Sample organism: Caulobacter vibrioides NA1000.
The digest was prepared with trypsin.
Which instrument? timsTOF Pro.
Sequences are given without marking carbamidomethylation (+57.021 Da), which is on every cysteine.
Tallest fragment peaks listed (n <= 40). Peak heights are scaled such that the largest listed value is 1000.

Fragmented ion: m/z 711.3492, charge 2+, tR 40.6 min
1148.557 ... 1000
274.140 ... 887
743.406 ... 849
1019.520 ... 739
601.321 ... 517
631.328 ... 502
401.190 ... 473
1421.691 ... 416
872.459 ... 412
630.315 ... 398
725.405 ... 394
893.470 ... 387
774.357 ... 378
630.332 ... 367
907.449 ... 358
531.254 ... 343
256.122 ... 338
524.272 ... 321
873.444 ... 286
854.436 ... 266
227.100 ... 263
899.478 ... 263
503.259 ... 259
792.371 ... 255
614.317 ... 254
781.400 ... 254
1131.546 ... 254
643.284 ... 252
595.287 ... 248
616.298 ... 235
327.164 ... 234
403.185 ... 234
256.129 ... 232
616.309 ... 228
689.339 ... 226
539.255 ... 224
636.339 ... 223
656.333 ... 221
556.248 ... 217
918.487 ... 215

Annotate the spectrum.
y3 +PAS at 274.14, y4 +E at 403.19, y7 +LEF at 792.37, b4 at 531.25, b5 +V at 630.33, b6 +L at 743.41, b7 +E at 872.46, b8 +F at 1019.52, b9 +E at 1148.56, y3-18 at 256.13, y7-18 at 774.36, y8-18 at 873.44, b3-18 at 327.16, b6-18 at 725.41, b7-18 at 854.44, b9-17 at 1131.55, b10-18^2+ at 614.32, a4 at 503.26, precursor at 1421.69

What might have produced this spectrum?
1. TKDWVLEFEPAS: 99%

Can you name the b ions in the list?
b4, b5, b6, b7, b8 and b9.

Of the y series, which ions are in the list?
y3, y4 and y7.

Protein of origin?
Electron transport complex I subunit, NADH-ubiquinone oxidoreductase (CCNA_01453, A0A0H3C847), residues 20 to 31.

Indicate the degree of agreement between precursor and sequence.
By calculation the m/z is 711.3510, which means an error of -2.5 ppm.